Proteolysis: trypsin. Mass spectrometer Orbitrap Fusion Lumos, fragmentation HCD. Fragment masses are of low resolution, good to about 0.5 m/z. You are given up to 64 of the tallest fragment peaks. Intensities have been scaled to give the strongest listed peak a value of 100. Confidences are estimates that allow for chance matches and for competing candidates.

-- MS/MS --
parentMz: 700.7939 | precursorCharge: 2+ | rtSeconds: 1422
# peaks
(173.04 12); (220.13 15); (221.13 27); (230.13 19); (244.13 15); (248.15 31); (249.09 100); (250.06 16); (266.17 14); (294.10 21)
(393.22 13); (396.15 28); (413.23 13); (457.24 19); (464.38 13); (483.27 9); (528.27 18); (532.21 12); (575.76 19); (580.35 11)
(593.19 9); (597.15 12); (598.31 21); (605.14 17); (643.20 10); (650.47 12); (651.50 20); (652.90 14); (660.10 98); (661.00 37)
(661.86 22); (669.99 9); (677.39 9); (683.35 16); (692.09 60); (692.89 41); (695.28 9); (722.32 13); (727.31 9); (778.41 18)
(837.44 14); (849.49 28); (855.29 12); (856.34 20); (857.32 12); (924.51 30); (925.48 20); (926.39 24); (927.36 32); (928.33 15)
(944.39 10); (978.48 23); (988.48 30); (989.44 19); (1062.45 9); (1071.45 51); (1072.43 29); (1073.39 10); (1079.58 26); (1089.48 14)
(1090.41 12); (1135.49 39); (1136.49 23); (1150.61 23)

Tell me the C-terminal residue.
Residue: lysine (K).

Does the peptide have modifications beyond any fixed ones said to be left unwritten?
Yes, it is modified: oxidation on M10.

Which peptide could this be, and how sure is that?
QHFSDEEAYM(+15.99)K
Match confidence: high
Other candidates: n/a

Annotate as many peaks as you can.
ion	m/z
b2-H2O	248.15
b2-NH3	249.09
b2	266.17
y2	294.10
b3-NH3	396.15
b3	413.23
y3	457.24
b4-NH3	483.27
y4	528.27
b5-NH3	598.31
precursor-H2O++	692.09
b6-NH3	727.31
b7-H2O	855.29
b7-NH3	856.34
b7-NH3 isotope	857.32
b8-H2O	926.39
b8-NH3	927.36
b8-NH3 isotope	928.33
b8	944.39
y8	988.48
y8 isotope	989.44
b9-H2O	1089.48
y9	1135.49
y9 isotope	1136.49